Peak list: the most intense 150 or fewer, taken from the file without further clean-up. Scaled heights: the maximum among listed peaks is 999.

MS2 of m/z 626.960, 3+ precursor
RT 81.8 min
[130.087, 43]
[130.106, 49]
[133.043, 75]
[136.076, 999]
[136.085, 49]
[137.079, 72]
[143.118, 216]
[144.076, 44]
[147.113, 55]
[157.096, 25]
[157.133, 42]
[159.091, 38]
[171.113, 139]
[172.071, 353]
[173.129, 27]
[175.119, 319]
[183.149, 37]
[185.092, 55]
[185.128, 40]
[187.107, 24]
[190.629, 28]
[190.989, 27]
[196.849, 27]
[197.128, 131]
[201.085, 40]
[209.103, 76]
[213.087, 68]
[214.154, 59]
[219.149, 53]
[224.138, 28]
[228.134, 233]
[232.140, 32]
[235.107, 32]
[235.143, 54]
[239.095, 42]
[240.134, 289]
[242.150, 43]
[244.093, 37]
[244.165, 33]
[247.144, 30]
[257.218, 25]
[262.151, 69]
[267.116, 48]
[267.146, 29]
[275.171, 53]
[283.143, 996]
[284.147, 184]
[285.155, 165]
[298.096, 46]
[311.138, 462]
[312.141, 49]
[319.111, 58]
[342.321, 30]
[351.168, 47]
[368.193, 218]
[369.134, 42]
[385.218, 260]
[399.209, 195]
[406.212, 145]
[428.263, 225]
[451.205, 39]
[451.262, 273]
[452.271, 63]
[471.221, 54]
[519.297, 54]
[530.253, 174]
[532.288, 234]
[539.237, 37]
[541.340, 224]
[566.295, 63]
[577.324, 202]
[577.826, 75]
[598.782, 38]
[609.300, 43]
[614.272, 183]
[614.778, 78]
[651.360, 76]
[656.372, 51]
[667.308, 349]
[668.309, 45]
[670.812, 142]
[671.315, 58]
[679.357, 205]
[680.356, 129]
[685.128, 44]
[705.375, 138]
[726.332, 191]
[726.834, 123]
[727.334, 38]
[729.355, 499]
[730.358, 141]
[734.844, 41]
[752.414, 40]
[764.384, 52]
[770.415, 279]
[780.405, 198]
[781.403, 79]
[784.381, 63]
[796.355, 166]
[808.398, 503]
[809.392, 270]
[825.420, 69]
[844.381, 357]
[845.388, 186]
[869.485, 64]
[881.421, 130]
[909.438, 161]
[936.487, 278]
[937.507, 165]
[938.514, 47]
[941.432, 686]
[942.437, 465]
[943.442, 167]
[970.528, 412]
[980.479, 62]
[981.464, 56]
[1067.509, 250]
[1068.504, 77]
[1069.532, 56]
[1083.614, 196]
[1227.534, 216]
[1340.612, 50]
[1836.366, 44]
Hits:
1) YFVQLC[Carbamidomethyl]SALEHMHSR as its M+1 isotope, probability 90%
Modifications: carbamidomethylation on C6; Molecular formula: C82H124N24O23S2; Calculated mass: 1876.8713 Da; Intensity explained: 34%; Bond coverage: 13 of 14
Fragment matches: y1 +R = 175.119 | y2 +S = 262.151 | y3 +H = 399.209 | y4 +M = 530.253 | y5 +H = 667.308 | y6 +E = 796.355 | y7 +L = 909.438 | y8 +A = 980.479 | y9 +S = 1067.509 | y10 +C[Carbamidomethyl] = 1227.534 | y10++ = 614.272 | y11 +L = 1340.612 | y11++ = 670.812 | y12++ +Q = 734.844 | y13++ +V = 784.381 | b2 +YF = 311.138 | b5 +VQL = 651.360 | y12-NH3++ = 726.332 | a2 = 283.143 | imm C(cam) = 133.043 | imm Y = 136.076 | imm Y isotope = 137.079 | a2 isotope = 284.147 | b2 isotope = 312.141 | y10++ isotope = 614.778 | y5 isotope = 668.309 | y11++ isotope = 671.315 | y12-NH3++ isotope = 726.834 | y12-NH3++ 2nd isotope = 727.334 | y9 isotope = 1068.504
Probably mixed in: RLDFFEKPDYDYLR (3+, m/z 626.32): b3 = 385.218 | b4 = 532.288 | y4 = 566.295 | b5 = 679.357 | y5 = 729.355 | b6 = 808.398 | y6 = 844.381 | y7 = 941.432 | y8 = 1069.532

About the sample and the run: Sample: Homo sapiens. Conditions of this sample: material: cultured cells; fraction: HILIC fraction 12. Protease: trypsin. The data were collected using HCD fragmentation.